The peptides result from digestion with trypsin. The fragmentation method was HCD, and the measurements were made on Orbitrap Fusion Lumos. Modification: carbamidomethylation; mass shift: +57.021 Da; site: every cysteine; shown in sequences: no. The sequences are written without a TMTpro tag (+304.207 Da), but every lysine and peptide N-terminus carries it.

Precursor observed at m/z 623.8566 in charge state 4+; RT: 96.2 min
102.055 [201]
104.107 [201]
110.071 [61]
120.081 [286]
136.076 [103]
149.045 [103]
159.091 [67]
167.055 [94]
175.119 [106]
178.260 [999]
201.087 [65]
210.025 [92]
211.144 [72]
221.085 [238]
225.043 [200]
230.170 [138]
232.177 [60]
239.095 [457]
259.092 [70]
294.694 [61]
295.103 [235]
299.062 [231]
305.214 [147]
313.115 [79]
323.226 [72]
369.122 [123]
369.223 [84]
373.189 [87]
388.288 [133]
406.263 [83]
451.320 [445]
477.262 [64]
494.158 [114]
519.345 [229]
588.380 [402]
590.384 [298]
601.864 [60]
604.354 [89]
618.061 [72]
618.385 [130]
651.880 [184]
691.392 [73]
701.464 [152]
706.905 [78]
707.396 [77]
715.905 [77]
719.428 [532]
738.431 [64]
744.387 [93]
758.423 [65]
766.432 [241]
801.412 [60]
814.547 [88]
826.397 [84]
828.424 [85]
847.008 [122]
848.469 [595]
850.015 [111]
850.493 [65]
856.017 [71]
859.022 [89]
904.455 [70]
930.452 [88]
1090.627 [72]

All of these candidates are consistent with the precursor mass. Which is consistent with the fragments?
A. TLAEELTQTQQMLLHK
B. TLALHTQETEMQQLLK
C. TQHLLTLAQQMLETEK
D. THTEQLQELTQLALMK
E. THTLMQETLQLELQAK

Option A: TLAEELTQTQQMLLHK. Matched fragment ions of the b and y series: 13 for A, 4 for B, 2 for C, 2 for D and 3 for E.

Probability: 99%
Matched peaks: 848.469 (b5); 719.428 (b4); 451.320 (y1); 588.380 (y2); 590.384 (b3); 766.432 (y10++); 519.345 (b2); 102.055 (E immonium); 651.880 (y8++); 701.464 (y3); 305.214 (intact tag); 814.547 (y4); 373.189 (int(QML)); 406.263 (b1); 706.905 (y9-H2O++); 715.905 (y9++); 707.396 (y9-NH3++); 294.694 (y2++); 110.071 (H immonium)